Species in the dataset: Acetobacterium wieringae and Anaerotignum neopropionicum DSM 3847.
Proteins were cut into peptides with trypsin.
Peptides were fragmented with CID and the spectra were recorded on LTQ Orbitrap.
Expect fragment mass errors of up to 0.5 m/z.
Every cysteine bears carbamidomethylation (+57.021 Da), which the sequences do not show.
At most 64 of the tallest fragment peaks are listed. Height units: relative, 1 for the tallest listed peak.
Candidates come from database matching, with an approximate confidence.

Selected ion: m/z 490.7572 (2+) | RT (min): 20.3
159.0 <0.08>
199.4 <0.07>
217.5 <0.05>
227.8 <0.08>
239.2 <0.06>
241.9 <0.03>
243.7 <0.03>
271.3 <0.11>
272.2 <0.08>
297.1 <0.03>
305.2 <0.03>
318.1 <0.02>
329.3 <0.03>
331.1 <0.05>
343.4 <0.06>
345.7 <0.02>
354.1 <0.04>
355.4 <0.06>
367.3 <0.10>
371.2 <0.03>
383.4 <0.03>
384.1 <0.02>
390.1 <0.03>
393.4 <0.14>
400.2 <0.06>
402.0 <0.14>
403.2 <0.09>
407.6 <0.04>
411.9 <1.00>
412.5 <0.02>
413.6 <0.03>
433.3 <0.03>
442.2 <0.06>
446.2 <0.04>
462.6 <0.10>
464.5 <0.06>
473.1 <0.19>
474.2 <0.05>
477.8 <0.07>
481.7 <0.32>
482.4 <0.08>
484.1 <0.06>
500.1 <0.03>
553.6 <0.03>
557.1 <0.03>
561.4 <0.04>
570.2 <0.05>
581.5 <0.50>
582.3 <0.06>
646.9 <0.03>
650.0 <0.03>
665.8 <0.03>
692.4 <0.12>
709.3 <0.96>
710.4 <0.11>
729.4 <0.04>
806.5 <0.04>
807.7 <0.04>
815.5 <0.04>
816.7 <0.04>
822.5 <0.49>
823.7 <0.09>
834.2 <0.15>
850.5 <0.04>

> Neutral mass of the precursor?
The value is 979.500 Da, the product of (m/z − 1.00728) and 2.

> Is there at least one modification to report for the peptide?
No, nothing to report.

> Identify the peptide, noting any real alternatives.
SAIQVDGYK
How sure: 0.99
Also possible: none

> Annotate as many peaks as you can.
411.9 is y7++ | 709.3 is y6 | 581.5 is y5 | 822.5 is y7 | 481.7 is parent-H2O++ | 692.4 is y6-NH3 | 710.4 is y6 isotope | 367.3 is y3 | 159.0 is b2 | 582.3 is y5 isotope | 400.2 is b4

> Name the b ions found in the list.
b2 and b4.

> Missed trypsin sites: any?
There are none.